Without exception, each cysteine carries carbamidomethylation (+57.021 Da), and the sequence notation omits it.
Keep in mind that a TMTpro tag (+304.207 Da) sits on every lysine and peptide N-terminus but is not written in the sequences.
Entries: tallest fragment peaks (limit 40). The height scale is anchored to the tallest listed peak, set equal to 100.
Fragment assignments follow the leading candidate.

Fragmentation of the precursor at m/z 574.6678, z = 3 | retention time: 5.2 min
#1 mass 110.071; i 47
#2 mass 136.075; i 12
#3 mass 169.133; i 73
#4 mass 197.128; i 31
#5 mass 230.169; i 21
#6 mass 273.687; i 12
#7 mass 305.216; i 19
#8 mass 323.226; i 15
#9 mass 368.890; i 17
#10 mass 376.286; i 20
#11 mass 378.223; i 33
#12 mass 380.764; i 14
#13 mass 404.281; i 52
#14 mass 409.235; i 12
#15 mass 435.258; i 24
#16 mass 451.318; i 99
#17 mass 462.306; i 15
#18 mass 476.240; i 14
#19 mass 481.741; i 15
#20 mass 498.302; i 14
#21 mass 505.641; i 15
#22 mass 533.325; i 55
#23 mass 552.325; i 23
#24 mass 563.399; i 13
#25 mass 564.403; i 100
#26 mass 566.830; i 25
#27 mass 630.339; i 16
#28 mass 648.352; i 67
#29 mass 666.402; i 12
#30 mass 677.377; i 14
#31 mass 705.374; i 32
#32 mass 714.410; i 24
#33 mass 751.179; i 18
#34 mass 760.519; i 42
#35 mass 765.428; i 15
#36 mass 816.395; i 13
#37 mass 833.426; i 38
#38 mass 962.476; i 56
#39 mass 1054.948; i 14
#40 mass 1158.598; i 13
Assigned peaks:
  451.318 y1 +K
  564.403 y2 +I
  760.519 y4 +PV
  380.764 y4 2+
  404.281 b1 +V
  533.325 b2 +E
  648.352 b3 +N(+0.98)
  705.374 b4 +G
  833.426 b5 +Q
  962.476 b6 +E
  1158.598 b8 +PV
  630.339 b3-H2O
  816.395 b5-NH3
  376.286 a1
  677.377 a4
  169.133 internal PV-CO
  197.128 internal PV
  305.216 intact tag
First choice: VEN(+0.98)GQEPVIK [99%]
Theoretical neutral mass: 1720.9856 Da
Error: -2.4 ppm
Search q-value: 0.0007
Species: Homo sapiens
Precursor neutral mass: 1720.982 Da
Residues whose order the peaks leave open: P7-V8

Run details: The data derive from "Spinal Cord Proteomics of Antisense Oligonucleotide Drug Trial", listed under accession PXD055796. Source species: Homo sapiens. The sample: run type: fraction series; material: spinal cord tissue; extract: high-pH reversed-phase peptide fraction; fraction: 54. Cleavage enzyme: trypsin. Which instrument and fragmentation? Orbitrap Astral and HCD.